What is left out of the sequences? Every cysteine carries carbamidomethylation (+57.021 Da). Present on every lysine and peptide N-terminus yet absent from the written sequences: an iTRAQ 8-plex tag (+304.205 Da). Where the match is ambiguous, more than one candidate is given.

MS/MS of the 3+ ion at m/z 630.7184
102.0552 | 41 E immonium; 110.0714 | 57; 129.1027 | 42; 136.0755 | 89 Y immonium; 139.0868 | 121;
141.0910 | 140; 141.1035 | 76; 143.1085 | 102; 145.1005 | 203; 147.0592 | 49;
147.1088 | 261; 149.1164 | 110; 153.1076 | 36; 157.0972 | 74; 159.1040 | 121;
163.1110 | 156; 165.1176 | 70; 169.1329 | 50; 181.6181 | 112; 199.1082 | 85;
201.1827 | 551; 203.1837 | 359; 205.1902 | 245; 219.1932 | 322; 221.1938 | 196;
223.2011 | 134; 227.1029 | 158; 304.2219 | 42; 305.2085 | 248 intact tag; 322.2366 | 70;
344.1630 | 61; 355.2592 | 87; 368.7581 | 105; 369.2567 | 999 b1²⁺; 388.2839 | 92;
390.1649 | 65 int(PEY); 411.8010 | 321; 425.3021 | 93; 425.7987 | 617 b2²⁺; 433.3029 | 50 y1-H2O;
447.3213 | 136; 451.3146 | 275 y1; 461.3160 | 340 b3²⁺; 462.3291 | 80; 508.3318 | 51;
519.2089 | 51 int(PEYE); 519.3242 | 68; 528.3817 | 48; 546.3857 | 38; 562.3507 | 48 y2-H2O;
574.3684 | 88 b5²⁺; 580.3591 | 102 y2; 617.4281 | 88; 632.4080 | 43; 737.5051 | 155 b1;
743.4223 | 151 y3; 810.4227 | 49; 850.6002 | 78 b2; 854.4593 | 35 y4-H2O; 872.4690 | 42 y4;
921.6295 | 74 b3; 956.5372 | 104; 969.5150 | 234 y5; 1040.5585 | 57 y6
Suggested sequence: KLAPEYEK
Match confidence: confident
Molecular formula: C66[13C]21H144N19[15N]3O23
Mass error: -3.0 ppm
Bonds covered: 7 of 7
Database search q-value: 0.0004
Observed mass: 1889.133 Da
Order taken from the database: none

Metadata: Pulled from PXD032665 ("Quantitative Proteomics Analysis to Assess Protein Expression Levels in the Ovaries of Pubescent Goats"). Sample species: Capra hircus. The sample: strain: Anhui white goat; material: ovary; itraq mix: prepubertal and pubertal ovaries. The protein sample was treated with trypsin for digestion. What were the spectra measured on? Q Exactive HF.